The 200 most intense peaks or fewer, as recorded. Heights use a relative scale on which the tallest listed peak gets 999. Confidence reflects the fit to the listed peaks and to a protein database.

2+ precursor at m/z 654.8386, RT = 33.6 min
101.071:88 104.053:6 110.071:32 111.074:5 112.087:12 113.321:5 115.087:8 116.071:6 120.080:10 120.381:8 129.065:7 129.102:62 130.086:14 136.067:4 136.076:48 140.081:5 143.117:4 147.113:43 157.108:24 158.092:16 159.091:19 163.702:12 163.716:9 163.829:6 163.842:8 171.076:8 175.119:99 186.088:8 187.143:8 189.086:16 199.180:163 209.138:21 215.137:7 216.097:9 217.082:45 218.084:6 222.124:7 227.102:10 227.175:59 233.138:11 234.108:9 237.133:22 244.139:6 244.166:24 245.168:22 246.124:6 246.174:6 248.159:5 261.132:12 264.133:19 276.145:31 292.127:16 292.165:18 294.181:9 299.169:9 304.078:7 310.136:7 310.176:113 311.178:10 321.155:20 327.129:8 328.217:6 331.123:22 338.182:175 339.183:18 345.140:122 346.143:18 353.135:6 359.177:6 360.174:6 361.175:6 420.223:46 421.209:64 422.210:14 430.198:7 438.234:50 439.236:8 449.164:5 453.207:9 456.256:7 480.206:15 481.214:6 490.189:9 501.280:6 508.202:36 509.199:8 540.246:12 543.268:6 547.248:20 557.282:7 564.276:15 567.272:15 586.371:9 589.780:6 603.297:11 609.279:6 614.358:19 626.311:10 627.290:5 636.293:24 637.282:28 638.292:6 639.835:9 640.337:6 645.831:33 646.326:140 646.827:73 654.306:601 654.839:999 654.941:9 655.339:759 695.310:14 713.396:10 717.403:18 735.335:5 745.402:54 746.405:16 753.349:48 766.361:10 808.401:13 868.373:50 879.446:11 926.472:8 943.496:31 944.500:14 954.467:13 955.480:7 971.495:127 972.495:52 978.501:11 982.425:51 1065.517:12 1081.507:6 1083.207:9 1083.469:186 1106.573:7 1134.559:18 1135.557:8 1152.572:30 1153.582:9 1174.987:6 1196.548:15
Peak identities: y1 175.12, y2 338.18, y4 564.28, y5 695.31, y6 808.40, y8 978.50, y10 1152.57, b2 244.14, b5 501.28, b6 614.36, b7 745.40, b9 971.50, b10 1134.56, y1-H2O 157.11, y1-NH3 158.09, y2-NH3 321.16, y4-NH3 547.25, b6-NH3^2+ 299.17, b9-NH3 954.47, a7 717.40, a9 943.50, precursor-H2O^2+ 645.83, precursor-NH3^2+ 646.33, precursor^2+ 654.84, M immonium 104.05, R-NH3 immonium 112.09, Y immonium 136.08, y2 M+1 339.18, precursor-NH3^2+ M+1 646.83, precursor^2+ M+1 655.34, b7 M+1 746.41, a9 M+1 944.50, b9 M+1 972.50, b10 M+1 1135.56, y10 M+1 1153.58
Proposed peptide: RSSGIIMPEYR, 99%
Mods: none
Elemental formula: C56H93N17O17S
Monoisotopic mass: 1307.6656 Da
Error: -2.3 ppm
Intensity explained: 51%
Bond coverage: 8 of 10

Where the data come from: The sample is from Maribacter sp. MAR_2009_72. Sample details: strain: MAR_2009_72 (DSM 29384); material: cells; medium: HaHa_100V with 0.3 g/L casamino acids; treatment: galactose; dose: 2 g/L; time: harvest at OD600 0.25. Digestion of the proteins employed trypsin. Instrument used: Q Exactive HF. Fragmentation used: HCD.